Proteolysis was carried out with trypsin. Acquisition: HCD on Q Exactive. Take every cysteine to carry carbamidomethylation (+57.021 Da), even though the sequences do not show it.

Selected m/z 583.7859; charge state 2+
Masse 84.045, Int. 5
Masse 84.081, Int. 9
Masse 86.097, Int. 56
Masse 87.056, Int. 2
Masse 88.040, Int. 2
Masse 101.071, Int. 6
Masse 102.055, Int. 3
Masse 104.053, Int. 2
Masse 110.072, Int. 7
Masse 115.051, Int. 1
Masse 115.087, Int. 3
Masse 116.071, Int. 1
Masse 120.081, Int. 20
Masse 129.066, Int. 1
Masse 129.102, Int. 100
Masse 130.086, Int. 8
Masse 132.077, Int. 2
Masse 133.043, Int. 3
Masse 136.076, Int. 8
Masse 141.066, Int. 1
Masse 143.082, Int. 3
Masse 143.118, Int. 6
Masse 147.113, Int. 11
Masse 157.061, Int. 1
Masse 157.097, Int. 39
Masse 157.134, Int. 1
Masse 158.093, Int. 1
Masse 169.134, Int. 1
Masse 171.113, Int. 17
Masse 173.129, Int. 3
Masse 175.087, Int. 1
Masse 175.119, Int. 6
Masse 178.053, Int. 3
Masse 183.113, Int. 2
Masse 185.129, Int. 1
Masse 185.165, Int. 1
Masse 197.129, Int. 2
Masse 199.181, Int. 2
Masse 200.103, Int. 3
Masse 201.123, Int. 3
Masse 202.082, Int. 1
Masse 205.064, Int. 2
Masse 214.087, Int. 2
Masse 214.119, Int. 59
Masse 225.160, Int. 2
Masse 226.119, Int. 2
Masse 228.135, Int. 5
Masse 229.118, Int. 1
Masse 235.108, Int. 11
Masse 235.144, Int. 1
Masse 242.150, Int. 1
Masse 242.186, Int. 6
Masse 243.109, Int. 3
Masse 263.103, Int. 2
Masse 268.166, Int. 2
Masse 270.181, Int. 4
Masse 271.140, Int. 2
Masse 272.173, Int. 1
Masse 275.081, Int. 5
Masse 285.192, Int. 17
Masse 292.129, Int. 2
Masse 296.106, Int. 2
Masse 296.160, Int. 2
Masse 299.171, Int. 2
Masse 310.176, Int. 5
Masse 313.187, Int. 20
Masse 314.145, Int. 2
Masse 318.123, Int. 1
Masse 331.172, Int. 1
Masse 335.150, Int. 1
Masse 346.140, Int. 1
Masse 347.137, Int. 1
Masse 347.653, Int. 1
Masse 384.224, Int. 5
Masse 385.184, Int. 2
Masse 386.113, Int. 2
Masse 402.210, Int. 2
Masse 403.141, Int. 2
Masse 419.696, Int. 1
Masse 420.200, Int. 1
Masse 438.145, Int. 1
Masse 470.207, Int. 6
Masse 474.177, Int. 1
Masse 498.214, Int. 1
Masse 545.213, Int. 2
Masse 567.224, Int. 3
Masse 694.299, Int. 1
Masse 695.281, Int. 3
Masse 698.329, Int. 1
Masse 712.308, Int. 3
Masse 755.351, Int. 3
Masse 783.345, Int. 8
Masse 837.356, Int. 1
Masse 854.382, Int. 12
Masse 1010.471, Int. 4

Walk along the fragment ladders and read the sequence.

The precursor is at m/z 583.7859, its charge is 2+, and its neutral mass is 1165.557 Da.

y series, C-terminal end first, starting from the mass of water plus a proton (19.018):
y1 147.113: +128.095 = K
y2 310.176: +163.063 = Y
y3 470.207: +160.031 = C(+57.02)
y5 712.308: +242.101 = a gap that may be N + Q (this step gives no order)
y6 783.345: +71.037 = A
y7 854.382: +71.037 = A
y ion 1010.471: +156.089 = a gap that may be R, or G + V (this step gives no order)
Gap from the last y ion to MH+: 156.09 = a gap that may be R, or G + V (this step gives no order)

We read the b series from the N-terminus, starting from a proton (1.007):
b ion 157.097: +156.090 = a gap that may be R, or G + V (this step gives no order)
b ion 214.119: +57.022 = G
b ion 313.187: +99.068 = V
b ion 384.224: +71.037 = A

Sequence with mass gaps: <156.090>GVAA<242.101>CYK.

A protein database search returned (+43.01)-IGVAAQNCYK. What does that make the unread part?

156.090 Da is (+43.01)-I, whose residues add up to 156.090.
242.101 Da is QN, whose residues add up to 242.102.
The peptide's calculated mass is 1165.555 Da.

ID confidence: highly likely, 90%
Assignments:
  147.113 y1
  310.176 y2
  470.207 y3
  712.308 y5
  783.345 y6
  854.382 y7
  1010.471 y9
  157.097 b1
  214.119 b2
  313.187 b3
  384.224 b4
  130.086 y1-NH3
  567.224 y4-NH3
  695.281 y5-NH3
  837.356 y7-NH3
  129.102 a1
  285.192 a3
  115.087 int AA-CO
  143.082 int AA
  143.118 int VA-CO
  171.113 int VA
  200.103 int AQ
  228.135 int GVA
  242.150 int VAA
  243.109 int QN
  271.140 int AAQ
  275.081 int NC
  299.171 int GVAA
  314.145 int AQN
  385.184 int AAQN
  403.141 int QNC
  438.145 int NCY
  474.177 int AQNC
  84.045 imm Q-NH3
  84.081 imm K-NH3
  86.097 imm L/I
  87.056 imm N
  101.071 imm Q
  133.043 imm C(cam)
  136.076 imm Y